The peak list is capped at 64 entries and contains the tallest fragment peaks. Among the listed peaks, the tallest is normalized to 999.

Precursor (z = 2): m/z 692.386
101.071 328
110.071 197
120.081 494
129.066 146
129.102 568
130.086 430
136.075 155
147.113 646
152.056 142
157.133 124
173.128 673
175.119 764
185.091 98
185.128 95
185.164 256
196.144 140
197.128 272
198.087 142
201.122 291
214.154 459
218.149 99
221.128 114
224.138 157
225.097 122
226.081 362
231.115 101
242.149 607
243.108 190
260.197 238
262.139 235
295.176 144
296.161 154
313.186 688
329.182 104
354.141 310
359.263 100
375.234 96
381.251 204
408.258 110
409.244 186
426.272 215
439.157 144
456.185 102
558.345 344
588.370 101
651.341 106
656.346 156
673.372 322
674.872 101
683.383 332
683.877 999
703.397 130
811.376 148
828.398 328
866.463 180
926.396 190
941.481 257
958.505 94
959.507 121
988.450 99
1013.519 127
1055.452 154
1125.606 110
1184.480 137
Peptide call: QLAIIGDDINRR (prob. 0.99)
Mods: none
Elemental formula: C58H102N20O19
Calculated monoisotopic mass: 1382.7630 Da
Share of listed intensity explained: 44%
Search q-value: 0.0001
Peaks accounted for:
101.071 328 a(1)
110.071 197 ?
120.081 494 ?
129.066 146 ?
129.102 568 ?
130.086 430 ?
136.075 155 ?
147.113 646 ?
152.056 142 ?
157.133 124 int LA-CO
173.128 673 ?
175.119 764 y(1)
185.091 98 ?
185.128 95 int LA
185.164 256 ?
196.144 140 ?
197.128 272 ?
198.087 142 ?
201.122 291 ?
214.154 459 a(2)
218.149 99 ?
221.128 114 ?
224.138 157 b(2)-H2O
225.097 122 ?
226.081 362 ?
231.115 101 ?
242.149 607 b(2)
243.108 190 ?
260.197 238 ?
262.139 235 ?
295.176 144 b(3)-H2O
296.161 154 b(3)-NH3
313.186 688 b(3)
329.182 104 ?
354.141 310 ?
359.263 100 ?
375.234 96 ?
381.251 204 ?
408.258 110 b(4)-H2O
409.244 186 b(4)-NH3
426.272 215 b(4)
439.157 144 ?
456.185 102 ?
558.345 344 y(4)
588.370 101 ?
651.341 106 ?
656.346 156 y(5)-NH3
673.372 322 y(5)
674.872 101 ?
683.383 332 parent-H2O^2+
683.877 999 parent-NH3^2+
703.397 130 ?
811.376 148 ?
828.398 328 y(7)-NH3
866.463 180 ?
926.396 190 ?
941.481 257 y(8)-NH3
958.505 94 y(8)
959.507 121 ?
988.450 99 ?
1013.519 127 ?
1055.452 154 ?
1125.606 110 y(10)-NH3
1184.480 137 ?
Probable co-eluting peptide: QNQFYDTQVIK (2+), giving 147.113 is y(1), 243.108 is b(2), 260.197 is y(2), 359.263 is y(3), 588.370 is y(5), 703.397 is y(6), 866.463 is y(7)

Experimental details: Species listed for the study: Caenorhabditis elegans and Homo sapiens. The protein sample was treated with trypsin for digestion. Acquisition: HCD on Q Exactive HF.